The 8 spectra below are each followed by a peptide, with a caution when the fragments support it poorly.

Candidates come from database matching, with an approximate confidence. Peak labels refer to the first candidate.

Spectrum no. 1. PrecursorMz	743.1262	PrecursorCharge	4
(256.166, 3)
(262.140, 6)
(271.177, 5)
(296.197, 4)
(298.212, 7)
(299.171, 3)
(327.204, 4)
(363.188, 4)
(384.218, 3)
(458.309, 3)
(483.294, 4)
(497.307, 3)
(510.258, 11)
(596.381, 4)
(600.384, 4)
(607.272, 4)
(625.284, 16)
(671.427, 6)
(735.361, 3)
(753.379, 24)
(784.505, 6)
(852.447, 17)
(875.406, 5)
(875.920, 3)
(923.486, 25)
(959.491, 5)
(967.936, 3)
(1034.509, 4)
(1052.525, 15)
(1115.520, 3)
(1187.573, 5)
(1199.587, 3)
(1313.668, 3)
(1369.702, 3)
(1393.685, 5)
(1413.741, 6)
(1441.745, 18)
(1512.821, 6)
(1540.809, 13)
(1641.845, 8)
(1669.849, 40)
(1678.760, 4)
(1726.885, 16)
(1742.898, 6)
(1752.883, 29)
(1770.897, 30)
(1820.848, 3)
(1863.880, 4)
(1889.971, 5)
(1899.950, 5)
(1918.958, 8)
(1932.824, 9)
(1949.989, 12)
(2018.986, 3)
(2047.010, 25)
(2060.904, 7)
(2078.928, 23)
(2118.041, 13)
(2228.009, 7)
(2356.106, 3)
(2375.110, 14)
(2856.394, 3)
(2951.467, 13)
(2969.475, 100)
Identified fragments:
- 256.166: AIA internal
- 262.140: y2
- 296.197: VPV internal
- 298.212: b3
- 299.171: AAGV internal
- 327.204: AIAA internal
- 363.188: y3
- 497.307: b6
- 510.258: y4
- 596.381: b7
- 607.272: y5-H2O
- 625.284: y5
- 735.361: y6-H2O
- 753.379: y6
- 852.447: y7
- 923.486: y8
- 1034.509: y9-H2O
- 1052.525: y9
- 1187.573: y22++
- 1199.587: y10
- 1313.668: b14
- 1413.741: a16
- 1441.745: b16
- 1512.821: a17
- 1540.809: b17
- 1641.845: a18
- 1669.849: b18
- 1742.898: a19
- 1752.883: b19-H2O
- 1770.897: b19
- 1899.950: b20-H2O
- 2047.010: b21
- 2060.904: y19-H2O
- 2078.928: y19
- 2118.041: b22
- 2356.106: y22-H2O
- 2856.394: y28
- 2969.475: precursor
Ranking:
- LAIAAGVPVVPGTEGAVETFEAVKDFTDK with a calcium ion in place of two protons (+37.947 Da) (unlocalised)	0.90
Taxon: Sordaria macrospora

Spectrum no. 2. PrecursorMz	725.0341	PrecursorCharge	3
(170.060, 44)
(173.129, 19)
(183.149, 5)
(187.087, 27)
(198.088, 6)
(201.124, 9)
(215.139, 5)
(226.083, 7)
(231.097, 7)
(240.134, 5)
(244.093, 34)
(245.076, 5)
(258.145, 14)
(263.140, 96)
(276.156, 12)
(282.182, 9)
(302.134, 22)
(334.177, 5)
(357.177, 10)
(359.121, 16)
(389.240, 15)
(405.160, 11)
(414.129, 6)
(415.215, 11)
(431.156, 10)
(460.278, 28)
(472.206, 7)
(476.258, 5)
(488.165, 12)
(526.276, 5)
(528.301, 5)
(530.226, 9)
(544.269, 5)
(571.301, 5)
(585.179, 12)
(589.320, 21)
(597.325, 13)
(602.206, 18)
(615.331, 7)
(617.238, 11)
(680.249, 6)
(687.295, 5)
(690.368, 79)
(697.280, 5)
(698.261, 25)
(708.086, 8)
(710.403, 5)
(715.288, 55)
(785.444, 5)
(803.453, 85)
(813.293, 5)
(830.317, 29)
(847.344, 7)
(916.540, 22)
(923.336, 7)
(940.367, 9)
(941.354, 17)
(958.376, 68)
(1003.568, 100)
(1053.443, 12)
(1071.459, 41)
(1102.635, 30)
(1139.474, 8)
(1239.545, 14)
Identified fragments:
- 173.129: SI-CO internal
- 201.124: SI internal
- 215.139: LT internal
- 226.083: b2-H2O
- 231.097: TE internal
- 244.093: b2
- 245.076: DE internal
- 258.145: y2-H2O
- 276.156: y2
- 302.134: TEA internal
- 357.177: ENI internal
- 359.121: b3
- 389.240: y3
- 460.278: y4
- 472.206: DENI internal
- 488.165: b4
- 585.179: b5-NH3
- 589.320: y5
- 602.206: b5
- 687.295: a6
- 690.368: y6
- 697.280: b6-H2O
- 698.261: b6-NH3
- 715.288: b6
- 785.444: y7-H2O
- 803.453: y7
- 813.293: b7-NH3
- 830.317: b7
- 916.540: y8
- 940.367: b8-H2O
- 941.354: b8-NH3
- 958.376: b8
- 1003.568: y9
- 1053.443: b9-H2O
- 1071.459: b9
- 1102.635: y10
- 1239.545: b11-H2O
Ranking:
- N[Deamidated]QDENIDQLVSILTEALEK	0.95
- NQ[Deamidated]DENIDQLVSILTEALEK	0.05
Too few site-determining ions to place the modification firmly.
PTMs: deamidation on N1; Monoisotopic mass: 2172.0798 Da; Error: +0.3 ppm; Taxon: Sordaria macrospora; Stretches of unproven order: N1-Q2, E18-K19

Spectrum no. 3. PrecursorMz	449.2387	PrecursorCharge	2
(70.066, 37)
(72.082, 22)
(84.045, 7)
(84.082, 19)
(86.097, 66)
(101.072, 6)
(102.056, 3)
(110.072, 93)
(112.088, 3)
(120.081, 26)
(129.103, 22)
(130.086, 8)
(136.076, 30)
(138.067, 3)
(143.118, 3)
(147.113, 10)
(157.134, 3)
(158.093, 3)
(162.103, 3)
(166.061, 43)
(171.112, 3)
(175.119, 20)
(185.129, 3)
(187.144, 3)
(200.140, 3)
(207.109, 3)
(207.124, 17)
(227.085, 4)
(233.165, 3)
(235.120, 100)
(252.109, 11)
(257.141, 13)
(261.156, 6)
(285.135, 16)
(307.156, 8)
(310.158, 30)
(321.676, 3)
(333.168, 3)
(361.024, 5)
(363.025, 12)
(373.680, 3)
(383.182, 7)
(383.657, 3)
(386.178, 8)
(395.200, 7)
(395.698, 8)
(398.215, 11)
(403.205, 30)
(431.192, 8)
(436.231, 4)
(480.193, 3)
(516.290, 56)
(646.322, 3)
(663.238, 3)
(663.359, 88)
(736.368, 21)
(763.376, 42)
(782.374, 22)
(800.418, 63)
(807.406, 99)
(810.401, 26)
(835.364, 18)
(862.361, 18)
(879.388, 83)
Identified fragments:
- 70.066: immonium P
- 86.097: immonium L/I
- 110.072: immonium H
- 112.088: immonium R-NH3
- 120.081: immonium F
- 143.118: IG-CO internal
- 158.093: y1-NH3
- 171.112: IG internal
- 175.119: y1
- 207.124: a2
- 235.120: b2
- 257.141: HF-CO internal
- 285.135: HF internal
- 386.178: y4-NH3
- 403.205: y4
- 516.290: y5
- 663.359: y6
- 800.418: y7
Ranking:
- PHFIGGNR	0.99
PTMs: none; Monoisotopic mass: 896.4617 Da; Error: +1.3 ppm; Taxon: Sordaria macrospora; Stretches of unproven order: G5-N7

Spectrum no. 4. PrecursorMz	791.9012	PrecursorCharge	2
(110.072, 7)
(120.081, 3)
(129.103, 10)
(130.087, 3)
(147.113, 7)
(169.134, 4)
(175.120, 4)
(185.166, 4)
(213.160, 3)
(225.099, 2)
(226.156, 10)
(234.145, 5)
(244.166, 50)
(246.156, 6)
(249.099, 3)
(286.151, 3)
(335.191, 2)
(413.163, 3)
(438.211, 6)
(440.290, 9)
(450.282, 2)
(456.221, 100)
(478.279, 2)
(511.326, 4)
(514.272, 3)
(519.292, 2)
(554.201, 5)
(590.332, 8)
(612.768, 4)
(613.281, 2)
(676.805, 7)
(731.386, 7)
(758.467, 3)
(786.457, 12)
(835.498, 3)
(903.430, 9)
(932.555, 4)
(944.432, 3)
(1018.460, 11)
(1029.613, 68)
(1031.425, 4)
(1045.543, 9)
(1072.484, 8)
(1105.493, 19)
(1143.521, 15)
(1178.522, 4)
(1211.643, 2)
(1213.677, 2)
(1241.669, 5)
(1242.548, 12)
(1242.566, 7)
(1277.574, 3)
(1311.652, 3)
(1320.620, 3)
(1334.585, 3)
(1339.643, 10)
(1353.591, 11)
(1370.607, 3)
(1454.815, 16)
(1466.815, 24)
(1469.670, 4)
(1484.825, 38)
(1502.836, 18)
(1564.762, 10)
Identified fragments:
- 129.103: y1-H2O
- 130.087: y1-NH3
- 147.113: y1
- 226.156: y2-H2O
- 244.166: y2
- 286.151: b2
- 440.290: y4
- 456.221: b4-H3PO4
- 511.326: y5
- 519.292: PPPVQ internal
- 554.201: b4
- 590.332: PPPVQA internal
- 835.498: y8
- 932.555: y9
- 944.432: b8
- 1029.613: y10
- 1045.543: b10-H3PO4
- 1072.484: b9
- 1143.521: b10
- 1241.669: b12-H3PO4
- 1311.652: a12
- 1339.643: b12
Ranking:
- REST[Phospho]PPPVQAPVPK	0.75
- RES[Phospho]TPPPVQAPVPK	0.20
Too few site-determining ions to place the modification firmly.
Taxon: Sordaria macrospora

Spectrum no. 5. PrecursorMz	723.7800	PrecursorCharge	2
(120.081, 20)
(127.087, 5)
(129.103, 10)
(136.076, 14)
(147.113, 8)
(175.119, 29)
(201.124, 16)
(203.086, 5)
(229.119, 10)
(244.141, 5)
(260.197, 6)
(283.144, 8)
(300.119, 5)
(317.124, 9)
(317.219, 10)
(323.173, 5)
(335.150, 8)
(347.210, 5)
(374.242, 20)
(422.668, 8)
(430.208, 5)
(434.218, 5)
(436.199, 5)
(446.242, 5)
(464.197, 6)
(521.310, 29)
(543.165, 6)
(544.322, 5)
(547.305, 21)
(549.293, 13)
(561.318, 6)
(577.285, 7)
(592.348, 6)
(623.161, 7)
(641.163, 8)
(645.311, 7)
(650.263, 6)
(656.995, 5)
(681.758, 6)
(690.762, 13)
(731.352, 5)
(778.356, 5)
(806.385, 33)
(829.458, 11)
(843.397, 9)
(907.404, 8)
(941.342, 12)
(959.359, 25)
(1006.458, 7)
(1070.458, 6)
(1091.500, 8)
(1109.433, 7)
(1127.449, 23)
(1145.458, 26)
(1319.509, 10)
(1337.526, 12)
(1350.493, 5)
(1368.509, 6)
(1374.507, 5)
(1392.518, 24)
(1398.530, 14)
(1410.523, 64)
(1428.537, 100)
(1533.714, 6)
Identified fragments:
- 175.119: y1
- 335.150: y2
- 434.218: y3
- 547.305: y4
- 645.311: y5-NH3
- 650.263: y12-H2O++
- 731.352: y6-H2O
- 806.385: y7
- 941.342: y8-H2O
- 959.359: y8
- 1127.449: y10-H2O
- 1145.458: y10
Ranking:
- EGDSVDGSDLVC[Carbamidomethyl]R and a potassium ion in place of a proton (+37.956 Da), position not fixed by the fragments	0.90
Taxon: Sordaria macrospora

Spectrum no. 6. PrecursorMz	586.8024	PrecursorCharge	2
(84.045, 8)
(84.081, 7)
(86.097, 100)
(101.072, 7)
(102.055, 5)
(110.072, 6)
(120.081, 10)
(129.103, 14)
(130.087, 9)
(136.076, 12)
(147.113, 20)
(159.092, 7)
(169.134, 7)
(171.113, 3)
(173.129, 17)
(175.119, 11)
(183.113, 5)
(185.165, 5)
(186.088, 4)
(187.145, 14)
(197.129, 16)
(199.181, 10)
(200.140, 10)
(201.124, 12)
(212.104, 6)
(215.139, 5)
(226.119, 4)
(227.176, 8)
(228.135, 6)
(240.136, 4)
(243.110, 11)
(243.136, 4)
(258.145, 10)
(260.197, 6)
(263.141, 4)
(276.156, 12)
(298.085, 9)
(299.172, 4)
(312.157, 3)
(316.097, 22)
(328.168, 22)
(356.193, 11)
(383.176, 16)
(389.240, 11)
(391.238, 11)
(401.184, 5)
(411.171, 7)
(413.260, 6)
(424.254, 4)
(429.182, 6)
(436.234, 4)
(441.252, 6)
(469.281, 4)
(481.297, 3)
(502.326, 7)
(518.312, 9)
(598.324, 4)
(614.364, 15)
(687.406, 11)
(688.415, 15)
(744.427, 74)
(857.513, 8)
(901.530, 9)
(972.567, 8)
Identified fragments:
- 84.045: immonium E-H2O
- 84.081: immonium K-NH3
- 86.097: immonium L/I
- 101.072: immonium Q
- 102.055: immonium E
- 129.103: y1-H2O
- 130.087: y1-NH3
- 147.113: y1
- 171.113: LG internal
- 186.088: GQ internal
- 187.145: TL-CO internal
- 197.129: TL-H2O internal
- 199.181: LL-CO internal
- 215.139: TL internal
- 227.176: LL internal
- 228.135: LGG internal
- 243.110: GGQ internal
- 243.136: LE internal
- 258.145: y2-H2O
- 276.156: y2
- 298.085: b3-H2O
- 299.172: GQL internal
- 316.097: b3
- 356.193: LGGQ internal
- 389.240: y3
- 401.184: a4
- 411.171: b4-H2O
- 429.182: b4
- 502.326: y4
- 687.406: y6
- 744.427: y7
- 857.513: y8
Ranking:
- C[Pyro-carbamidomethyl]ATLGGQLLEK	0.70

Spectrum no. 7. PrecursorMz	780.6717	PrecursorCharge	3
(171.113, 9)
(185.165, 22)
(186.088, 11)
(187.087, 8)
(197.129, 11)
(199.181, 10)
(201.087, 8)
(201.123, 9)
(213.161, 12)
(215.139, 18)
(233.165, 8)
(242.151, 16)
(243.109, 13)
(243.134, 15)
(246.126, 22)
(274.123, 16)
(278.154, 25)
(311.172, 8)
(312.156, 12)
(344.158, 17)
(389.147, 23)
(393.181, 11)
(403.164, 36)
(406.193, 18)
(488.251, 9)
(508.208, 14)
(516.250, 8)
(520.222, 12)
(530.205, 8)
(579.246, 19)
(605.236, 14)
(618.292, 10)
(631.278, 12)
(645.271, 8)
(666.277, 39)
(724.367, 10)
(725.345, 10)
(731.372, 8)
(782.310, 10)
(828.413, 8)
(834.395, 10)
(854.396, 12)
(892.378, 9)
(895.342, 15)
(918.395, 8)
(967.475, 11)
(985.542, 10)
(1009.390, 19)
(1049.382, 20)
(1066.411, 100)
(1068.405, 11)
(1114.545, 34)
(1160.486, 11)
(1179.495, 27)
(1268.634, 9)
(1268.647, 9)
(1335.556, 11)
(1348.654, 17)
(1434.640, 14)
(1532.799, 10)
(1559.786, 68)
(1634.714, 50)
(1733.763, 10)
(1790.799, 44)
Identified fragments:
- 215.139: a2
- 243.109: GGQ internal
- 243.134: b2
- 278.154: y2
- 344.158: TGGQ internal
- 389.147: C[Carbamidomethyl]ID internal
- 393.181: y3
- 403.164: b3
- 488.251: a4
- 508.208: y4
- 516.250: b4
- 579.246: y5
- 631.278: b5
- 645.271: y12-H2O++
- 666.277: y6
- 895.342: y8
- 918.395: b7
- 1009.390: y9
- 1049.382: y10-NH3
- 1066.411: y10
- 1179.495: y11
Ranking:
- IEC[Carbamidomethyl]IDWTGGQIGNNDSADDMK with an M+1 precursor	0.99
PTMs: carbamidomethylation on C3; Monoisotopic mass: 2337.9842 Da; Taxon: Sordaria macrospora; Stretches of unproven order: I1-E2, W6-T7, G8-Q10, N14-D15, M20-K21

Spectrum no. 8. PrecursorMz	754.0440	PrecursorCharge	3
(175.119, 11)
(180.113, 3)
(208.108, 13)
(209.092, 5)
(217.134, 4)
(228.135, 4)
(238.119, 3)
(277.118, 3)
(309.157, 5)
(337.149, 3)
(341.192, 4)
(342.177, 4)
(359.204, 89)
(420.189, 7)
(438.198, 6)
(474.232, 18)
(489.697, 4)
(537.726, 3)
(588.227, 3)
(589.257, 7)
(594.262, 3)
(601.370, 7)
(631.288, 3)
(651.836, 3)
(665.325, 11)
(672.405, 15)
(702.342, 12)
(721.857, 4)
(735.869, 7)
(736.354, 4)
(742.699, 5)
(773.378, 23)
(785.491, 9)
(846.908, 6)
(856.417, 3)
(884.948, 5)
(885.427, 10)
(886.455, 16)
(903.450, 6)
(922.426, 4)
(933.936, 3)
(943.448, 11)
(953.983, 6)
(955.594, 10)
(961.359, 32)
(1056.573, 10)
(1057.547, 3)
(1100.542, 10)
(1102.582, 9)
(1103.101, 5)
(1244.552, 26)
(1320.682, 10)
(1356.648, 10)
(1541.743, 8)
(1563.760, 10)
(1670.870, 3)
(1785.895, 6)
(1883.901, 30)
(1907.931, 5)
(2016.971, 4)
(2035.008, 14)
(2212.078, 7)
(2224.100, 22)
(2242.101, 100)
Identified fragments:
- 175.119: y1
- 208.108: b2-H2O
- 209.092: b2-NH3
- 337.149: b4-NH3
- 341.192: y3-H2O
- 342.177: y3-NH3
- 359.204: y3
- 438.198: b5-NH3
- 474.232: y4
- 589.257: y5
- 702.342: y6
- 773.378: y7
- 846.908: y16++
- 886.455: y8
- 903.450: y17++
- 953.983: y18++
- 961.359: b10-NH3
- 1056.573: y10
- 1244.552: b13-NH3
- 1356.648: b14-H2O
- 1541.743: b16-NH3
- 1563.760: y15
- 1883.901: b19-H2O
- 2016.971: y20-H2O
- 2035.008: y20
Ranking:
- QPGATLEAGDILGILALDDPSR + a calcium ion in place of two protons (+37.947 Da) (site open)	0.90
Taxon: Sordaria macrospora

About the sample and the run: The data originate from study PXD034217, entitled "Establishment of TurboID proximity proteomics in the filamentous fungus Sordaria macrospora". Species sampled: Sordaria macrospora. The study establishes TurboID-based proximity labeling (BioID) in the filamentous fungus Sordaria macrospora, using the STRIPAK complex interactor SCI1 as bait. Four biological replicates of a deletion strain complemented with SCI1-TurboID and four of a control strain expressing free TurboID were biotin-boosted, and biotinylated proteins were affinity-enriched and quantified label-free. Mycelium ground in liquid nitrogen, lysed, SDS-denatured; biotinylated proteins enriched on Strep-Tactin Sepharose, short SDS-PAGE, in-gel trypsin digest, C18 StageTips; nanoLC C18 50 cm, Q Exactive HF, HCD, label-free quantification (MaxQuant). The proteins underwent trypsin digestion. Which instrument? Q Exactive HF. Fragment peaks have been charge-reduced to 1+ wherever their charge could be determined.